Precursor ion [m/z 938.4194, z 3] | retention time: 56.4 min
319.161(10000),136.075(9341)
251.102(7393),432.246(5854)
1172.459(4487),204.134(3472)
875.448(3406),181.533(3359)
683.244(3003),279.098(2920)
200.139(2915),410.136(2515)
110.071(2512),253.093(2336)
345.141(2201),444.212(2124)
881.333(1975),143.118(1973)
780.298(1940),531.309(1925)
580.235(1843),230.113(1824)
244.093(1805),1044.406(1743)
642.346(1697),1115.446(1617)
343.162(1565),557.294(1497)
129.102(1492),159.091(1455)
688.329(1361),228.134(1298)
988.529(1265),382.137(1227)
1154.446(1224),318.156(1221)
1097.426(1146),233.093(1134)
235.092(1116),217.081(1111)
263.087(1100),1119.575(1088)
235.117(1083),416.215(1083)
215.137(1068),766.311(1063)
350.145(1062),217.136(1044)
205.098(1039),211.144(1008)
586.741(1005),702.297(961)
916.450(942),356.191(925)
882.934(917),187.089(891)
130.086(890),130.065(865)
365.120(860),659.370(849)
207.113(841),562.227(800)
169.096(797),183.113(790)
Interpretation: TPHDEWDYAGIN(deam)YMMLTDQVIN(deam)GK - 0.90
Modified residues: deamidation on N12 and deamidation on N22
Elemental formula: C124H181N29O42S2
Theoretical neutral mass: 2812.2360 Da
Precursor mass error: +0.1 ppm
Backbone bonds with an ion: 14 of 23
From protein: Methanol dehydrogenase large subunit (MxaF1) (mxaF, D5MI78)
Observed mass: 2812.236 Da
Ions assigned: 110.071 is immonium H, 129.102 is y1-H2O, 130.086 is y1-NH3, 136.075 is immonium Y, 159.091 is immonium W, 200.139 is int. QV-CO, 204.134 is y2, 215.137 is int. LT, 217.081 is int. TD, 228.134 is int. QV, 235.092 is int. MM-CO, 235.117 is int. PH, 244.093 is int. DQ, 251.102 is int. DY-CO, 253.093 is int. HD, 263.087 is int. MM, 279.098 is int. DY, 318.156 is b3-H2O, 319.161 is y3, 343.162 is int. DQV, 345.141 is int. TDQ, 350.145 is int. PHD, 382.137 is int. HDE, 410.136 is int. N(deam)YM, 432.246 is y4, 531.309 is y5, 562.227 is b5-H2O, 580.235 is b5, 586.741 is b10²⁺, 642.346 is y6-NH3, 659.370 is y6, 766.311 is b6, 780.298 is int. PHDEWD, 875.448 is y8, 881.333 is b7, 988.529 is y9, 1044.406 is b8, 1097.426 is b9-H2O, 1115.446 is b9, 1119.575 is y10, 1154.446 is b10-H2O, 1172.459 is b10

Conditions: The sample was obtained from Methylomirabilis (SeqCode). Conditions of this sample: treatment: methane-dependent complete denitrification; method: LC-MS/MS data-dependent acquisition. Protein cleavage by trypsin. Fragmentation: HCD.